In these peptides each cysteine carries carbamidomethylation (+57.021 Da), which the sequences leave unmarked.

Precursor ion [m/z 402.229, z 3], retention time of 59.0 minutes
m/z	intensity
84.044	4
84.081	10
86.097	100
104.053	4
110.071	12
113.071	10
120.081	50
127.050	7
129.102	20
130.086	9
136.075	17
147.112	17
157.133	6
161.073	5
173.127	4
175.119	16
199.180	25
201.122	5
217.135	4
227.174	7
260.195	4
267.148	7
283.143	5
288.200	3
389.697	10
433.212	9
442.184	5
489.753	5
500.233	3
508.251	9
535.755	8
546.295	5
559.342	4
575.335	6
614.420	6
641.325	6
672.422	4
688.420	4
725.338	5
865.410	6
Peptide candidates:
- ILLSHFEAFK - near certain
PTMs: none
Elemental formula: C59H89N13O14
Intensity explained: 68%
Protein match: Uncharacterized protein (A0A7M7QY84)
Location: 547-556
Observed mass: 1203.665 Da
Residues the ladder does not order: F6-F9
Fragment matches:
84.044	4	imm E-H2O
84.081	10	imm K-NH3
86.097	100	imm L/I
104.053	4	?
110.071	12	imm H
113.071	10	?
120.081	50	imm F
127.050	7	?
129.102	20	y1-H2O
130.086	9	y1-NH3
136.075	17	?
147.112	17	y1
157.133	6	?
161.073	5	?
173.127	4	internal-LS-CO
175.119	16	?
199.180	25	a2
201.122	5	internal-LS
217.135	4	?
227.174	7	b2
260.195	4	?
267.148	7	?
283.143	5	?
288.200	3	?
389.697	10	y6 2+
433.212	9	y7 2+
442.184	5	?
489.753	5	y8 2+
500.233	3	?
508.251	9	?
535.755	8	?
546.295	5	y9 2+
559.342	4	?
575.335	6	?
614.420	6	?
641.325	6	y5
672.422	4	?
688.420	4	?
725.338	5	?
865.410	6	y7

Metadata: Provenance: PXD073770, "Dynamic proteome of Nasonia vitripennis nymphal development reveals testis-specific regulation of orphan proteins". Species sampled: Nasonia vitripennis. Digestion: trypsin. Instrument: Q Exactive HF.